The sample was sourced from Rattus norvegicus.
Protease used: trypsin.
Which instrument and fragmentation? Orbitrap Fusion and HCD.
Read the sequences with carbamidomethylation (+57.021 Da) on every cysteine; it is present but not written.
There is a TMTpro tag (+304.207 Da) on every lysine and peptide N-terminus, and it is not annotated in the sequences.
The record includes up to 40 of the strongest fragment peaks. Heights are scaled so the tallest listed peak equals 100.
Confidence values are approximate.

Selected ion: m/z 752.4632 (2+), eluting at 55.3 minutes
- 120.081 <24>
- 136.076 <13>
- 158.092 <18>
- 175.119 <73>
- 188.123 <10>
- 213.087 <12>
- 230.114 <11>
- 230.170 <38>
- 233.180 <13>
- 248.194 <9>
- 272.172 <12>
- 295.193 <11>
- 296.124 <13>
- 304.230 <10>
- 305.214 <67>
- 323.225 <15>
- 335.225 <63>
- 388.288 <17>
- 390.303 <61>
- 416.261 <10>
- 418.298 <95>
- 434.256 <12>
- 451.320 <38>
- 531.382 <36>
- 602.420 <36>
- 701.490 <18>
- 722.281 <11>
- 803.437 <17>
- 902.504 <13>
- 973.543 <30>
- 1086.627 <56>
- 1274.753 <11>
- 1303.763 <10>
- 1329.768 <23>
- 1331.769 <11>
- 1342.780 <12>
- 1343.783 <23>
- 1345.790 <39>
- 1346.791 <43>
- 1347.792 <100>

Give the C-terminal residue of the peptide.
Arginine (R)

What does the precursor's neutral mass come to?
1502.912 Da. Working: subtract the proton mass 1.00728 from the m/z, then multiply by 2.

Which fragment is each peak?
y1-NH3 = 158.092 | y1 = 175.119 | int TQ = 230.114 | intact tag = 305.214 | a1 = 390.303 | y4 = 416.261 | b1 = 418.298 | b2 = 531.382 | b3 = 602.420 | b4 = 701.490 | y8 = 803.437 | y9 = 902.504 | y10 = 973.543 | y11 = 1086.627

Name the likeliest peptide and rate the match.
ILAVGTQTGALR
Estimated confidence: confident